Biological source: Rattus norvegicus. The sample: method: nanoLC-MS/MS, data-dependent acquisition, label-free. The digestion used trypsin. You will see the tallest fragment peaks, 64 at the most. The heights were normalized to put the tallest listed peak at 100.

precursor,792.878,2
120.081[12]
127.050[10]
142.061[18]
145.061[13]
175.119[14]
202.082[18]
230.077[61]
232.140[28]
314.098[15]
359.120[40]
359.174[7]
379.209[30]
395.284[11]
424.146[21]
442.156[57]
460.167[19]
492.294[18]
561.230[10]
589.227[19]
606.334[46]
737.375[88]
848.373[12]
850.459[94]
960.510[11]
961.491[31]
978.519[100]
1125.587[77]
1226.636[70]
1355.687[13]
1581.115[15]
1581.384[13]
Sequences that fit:
1. [Carbamidomethyl]-DGETFQLMNLFGR	likely
Explained peaks: {"immonium F": 120.081, "a1": 145.061, "y1": 175.119, "a2": 202.082, "b2": 230.077, "y2": 232.140, "b3": 359.120, "internal-LMN": 359.174, "y3": 379.209, "b4-18": 442.156, "b4": 460.167, "y4": 492.294, "b5-18": 589.227, "y5": 606.334, "y6": 737.375, "b7": 848.373, "y7": 850.459, "y8-17": 961.491, "y8": 978.519, "y9": 1125.587, "y10": 1226.636, "y11": 1355.687}